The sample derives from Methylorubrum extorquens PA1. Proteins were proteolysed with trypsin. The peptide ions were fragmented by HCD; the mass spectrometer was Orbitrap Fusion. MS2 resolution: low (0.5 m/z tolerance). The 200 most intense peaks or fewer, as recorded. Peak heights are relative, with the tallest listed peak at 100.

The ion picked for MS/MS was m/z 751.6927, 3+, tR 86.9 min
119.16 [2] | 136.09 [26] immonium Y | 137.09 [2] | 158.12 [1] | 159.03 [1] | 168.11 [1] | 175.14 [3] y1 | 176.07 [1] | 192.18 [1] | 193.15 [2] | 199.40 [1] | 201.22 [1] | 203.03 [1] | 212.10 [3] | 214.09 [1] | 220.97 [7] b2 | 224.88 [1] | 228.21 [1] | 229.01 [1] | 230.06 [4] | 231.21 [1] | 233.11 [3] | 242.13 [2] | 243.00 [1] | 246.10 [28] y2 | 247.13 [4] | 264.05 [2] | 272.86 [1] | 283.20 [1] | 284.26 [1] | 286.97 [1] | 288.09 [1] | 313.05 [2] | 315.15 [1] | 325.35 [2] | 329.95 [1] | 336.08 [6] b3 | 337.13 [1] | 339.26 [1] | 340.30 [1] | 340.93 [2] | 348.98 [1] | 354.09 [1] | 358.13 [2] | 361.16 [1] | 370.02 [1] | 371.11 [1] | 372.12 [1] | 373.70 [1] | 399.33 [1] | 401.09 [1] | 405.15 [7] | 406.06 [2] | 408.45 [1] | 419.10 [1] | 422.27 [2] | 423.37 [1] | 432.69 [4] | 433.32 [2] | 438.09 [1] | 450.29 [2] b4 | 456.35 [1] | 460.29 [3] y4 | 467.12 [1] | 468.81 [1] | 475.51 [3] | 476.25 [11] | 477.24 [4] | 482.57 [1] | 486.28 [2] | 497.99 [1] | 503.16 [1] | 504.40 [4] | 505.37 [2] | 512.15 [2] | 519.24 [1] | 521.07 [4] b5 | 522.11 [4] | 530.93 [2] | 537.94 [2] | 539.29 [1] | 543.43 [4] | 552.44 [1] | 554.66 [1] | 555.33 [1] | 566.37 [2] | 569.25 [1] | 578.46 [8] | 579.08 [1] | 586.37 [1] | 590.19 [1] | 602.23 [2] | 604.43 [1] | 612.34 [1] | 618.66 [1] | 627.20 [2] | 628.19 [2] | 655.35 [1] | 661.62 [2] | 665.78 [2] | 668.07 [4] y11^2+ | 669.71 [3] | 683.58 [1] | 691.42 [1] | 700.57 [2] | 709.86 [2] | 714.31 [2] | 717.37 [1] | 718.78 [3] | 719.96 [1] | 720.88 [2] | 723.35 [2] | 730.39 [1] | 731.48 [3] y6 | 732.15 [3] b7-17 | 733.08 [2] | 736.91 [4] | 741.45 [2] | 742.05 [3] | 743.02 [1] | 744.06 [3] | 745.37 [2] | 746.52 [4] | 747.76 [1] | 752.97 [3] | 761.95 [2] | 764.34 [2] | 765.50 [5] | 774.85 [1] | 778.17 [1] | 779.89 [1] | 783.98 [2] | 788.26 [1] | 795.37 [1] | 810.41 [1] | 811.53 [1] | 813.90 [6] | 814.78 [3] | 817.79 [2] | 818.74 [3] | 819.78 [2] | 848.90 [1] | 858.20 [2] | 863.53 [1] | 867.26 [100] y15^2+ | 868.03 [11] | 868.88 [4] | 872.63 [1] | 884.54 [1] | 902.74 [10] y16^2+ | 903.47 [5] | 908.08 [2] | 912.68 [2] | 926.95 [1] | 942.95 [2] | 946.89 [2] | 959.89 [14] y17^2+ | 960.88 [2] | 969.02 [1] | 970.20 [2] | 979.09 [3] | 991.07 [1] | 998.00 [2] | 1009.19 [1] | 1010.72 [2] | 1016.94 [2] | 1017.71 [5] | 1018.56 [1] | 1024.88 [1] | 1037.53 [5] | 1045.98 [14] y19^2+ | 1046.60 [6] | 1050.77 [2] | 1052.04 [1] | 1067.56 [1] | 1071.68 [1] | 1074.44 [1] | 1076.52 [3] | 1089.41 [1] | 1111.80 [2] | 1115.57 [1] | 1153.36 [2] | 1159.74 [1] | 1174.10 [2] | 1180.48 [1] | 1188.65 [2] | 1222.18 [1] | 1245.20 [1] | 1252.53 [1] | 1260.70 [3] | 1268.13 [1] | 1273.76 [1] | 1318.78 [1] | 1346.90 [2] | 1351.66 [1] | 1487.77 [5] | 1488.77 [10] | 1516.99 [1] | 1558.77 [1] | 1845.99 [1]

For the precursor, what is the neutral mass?
Mass (neutral) 2252.056 Da, computed as (m/z − 1.00728) × 3.

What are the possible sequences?
YGDNAPMAVIEFVDRDVDAR
Probability: 0.99
Lower-ranked matches: n/a

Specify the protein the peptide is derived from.
Large ribosomal subunit protein bL17 (rplQ, A9W4R4), residues 104 to 123.

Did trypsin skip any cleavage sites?
Total missed: 1 (after R15).

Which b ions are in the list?
b2, b3, b4 and b5.

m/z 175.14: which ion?
The peak at m/z 175.14 comes from y1, that is, the last residue (R), charge 1+.